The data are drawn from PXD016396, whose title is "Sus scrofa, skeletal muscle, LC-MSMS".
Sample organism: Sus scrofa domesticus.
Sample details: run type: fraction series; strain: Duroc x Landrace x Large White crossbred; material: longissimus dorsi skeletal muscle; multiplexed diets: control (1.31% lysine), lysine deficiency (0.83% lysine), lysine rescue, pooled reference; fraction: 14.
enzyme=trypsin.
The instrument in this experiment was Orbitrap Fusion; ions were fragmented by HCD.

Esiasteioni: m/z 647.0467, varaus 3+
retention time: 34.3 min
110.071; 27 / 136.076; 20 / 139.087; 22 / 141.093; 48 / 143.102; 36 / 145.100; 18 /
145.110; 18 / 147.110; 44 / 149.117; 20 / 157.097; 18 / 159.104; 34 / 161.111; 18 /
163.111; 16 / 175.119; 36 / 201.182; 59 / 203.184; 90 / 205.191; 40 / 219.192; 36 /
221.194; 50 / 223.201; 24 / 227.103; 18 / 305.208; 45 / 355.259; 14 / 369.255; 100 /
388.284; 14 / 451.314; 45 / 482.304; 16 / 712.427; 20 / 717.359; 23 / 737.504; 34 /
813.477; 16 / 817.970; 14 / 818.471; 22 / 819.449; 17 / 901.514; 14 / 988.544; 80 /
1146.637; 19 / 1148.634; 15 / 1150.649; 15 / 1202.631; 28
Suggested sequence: (itraq8)-K(itraq8)PEYTGGFK(itraq8)
Match confidence: 99%
Close rivals: none
Mods: an iTRAQ 8-plex tag on the N-terminus, an iTRAQ 8-plex tag on K1 and an iTRAQ 8-plex tag on K9; Formula: C69[13C]21H143N20[15N]3O23; Matched intensity: 22%; Measured neutral mass: 1938.118 Da; Specificity: one end was not made by the enzyme
Marked peaks: immonium Y 136.076, b1^2 369.255, y1 451.314, b3^2 482.304, y4 712.427, b1 737.504, y5 813.477, y8 1202.631